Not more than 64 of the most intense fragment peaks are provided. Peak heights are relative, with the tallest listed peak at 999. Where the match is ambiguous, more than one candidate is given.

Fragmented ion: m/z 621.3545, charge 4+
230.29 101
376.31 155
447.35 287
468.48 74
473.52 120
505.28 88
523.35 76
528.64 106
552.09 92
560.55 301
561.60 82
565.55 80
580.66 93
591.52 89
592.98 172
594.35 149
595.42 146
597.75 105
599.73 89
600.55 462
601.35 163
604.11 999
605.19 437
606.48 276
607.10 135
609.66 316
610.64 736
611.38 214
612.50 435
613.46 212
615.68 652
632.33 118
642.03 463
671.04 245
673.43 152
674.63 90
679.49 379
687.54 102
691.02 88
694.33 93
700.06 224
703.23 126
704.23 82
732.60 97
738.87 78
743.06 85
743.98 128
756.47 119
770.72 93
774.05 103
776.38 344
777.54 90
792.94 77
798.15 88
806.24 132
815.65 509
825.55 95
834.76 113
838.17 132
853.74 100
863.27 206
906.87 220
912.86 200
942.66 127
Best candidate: [TMT6plex]-GVTIASGGVLPNIHPELLAK[TMT6plex] with a calcium ion in place of two protons (+37.947 Da); the site is not settled
Reliability: 90%
Organism: Mus musculus
Neutral mass: 2481.389 Da
Interpreted peaks:
376.31 y1
447.35 y2
560.55 y3
673.43 y4
756.47 y11(2+)
806.24 y12(2+)
834.76 y13(2+)
863.27 y14(2+)
906.87 y15(2+)
600.55 b4
815.65 b7
591.52 b11(2+)
700.06 y10(2+) or y18(3+)
561.60 y3 M+1
601.35 b4 M+1

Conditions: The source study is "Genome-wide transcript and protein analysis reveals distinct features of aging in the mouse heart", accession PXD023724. Organism of origin: Mus musculus. Recorded for this sample: strain: Diversity Outbred; material: heart; mixed in run: 10 mice of ages 6, 12 and 18 months, both sexes. Proteolytic enzyme: trypsin. Precursors were fragmented using CID; instrument: Orbitrap Fusion. The fragment scans are low resolution (about ±0.5 m/z).